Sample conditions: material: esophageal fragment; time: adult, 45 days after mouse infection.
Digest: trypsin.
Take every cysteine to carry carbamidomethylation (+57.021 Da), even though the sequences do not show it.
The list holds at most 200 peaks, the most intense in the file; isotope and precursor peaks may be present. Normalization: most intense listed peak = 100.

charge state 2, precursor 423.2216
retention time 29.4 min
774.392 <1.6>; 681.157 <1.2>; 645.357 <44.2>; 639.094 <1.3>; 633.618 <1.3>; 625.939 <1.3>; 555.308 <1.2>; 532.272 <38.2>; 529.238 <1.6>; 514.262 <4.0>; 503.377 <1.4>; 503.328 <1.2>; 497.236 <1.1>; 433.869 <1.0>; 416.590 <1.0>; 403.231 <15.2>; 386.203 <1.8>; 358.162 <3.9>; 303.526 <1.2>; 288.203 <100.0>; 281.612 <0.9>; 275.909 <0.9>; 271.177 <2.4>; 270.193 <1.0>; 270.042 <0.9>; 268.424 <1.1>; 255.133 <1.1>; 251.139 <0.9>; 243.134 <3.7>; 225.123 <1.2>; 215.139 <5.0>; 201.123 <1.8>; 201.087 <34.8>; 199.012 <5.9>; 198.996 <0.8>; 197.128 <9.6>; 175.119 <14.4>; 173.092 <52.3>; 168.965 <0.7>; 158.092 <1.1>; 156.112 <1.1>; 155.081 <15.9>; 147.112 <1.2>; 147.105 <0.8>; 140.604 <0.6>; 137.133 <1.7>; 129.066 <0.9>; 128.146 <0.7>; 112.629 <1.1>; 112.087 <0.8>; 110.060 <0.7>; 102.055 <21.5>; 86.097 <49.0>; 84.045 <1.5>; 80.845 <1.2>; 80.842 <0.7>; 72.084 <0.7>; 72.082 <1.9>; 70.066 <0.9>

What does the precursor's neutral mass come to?
The expression (m/z − 1.00728) × 2 evaluates to 844.429 Da.

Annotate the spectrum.
288.203 y2+; 173.092 a2+; 86.097 imm(L/I); 645.357 y5+; 532.272 y4+; 201.087 b2+; 102.055 imm(E); 403.231 y3+; 175.119 y1+; 215.139 internal-EI-CO; 514.262 y4-H2O+; 358.162 internal-IED; 243.134 internal-EI; 271.177 y2-NH3+; 386.203 y3-NH3+; 774.392 y6+; 84.045 imm(E-H2O); 225.123 internal-EI-H2O; 158.092 y1-NH3+; 270.193 y2-H2O+; 112.087 imm(R-NH3)

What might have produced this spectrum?
AEIEDIR, 0.99

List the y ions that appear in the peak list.
y1, y2, y3, y4, y5 and y6.

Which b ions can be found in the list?
b2.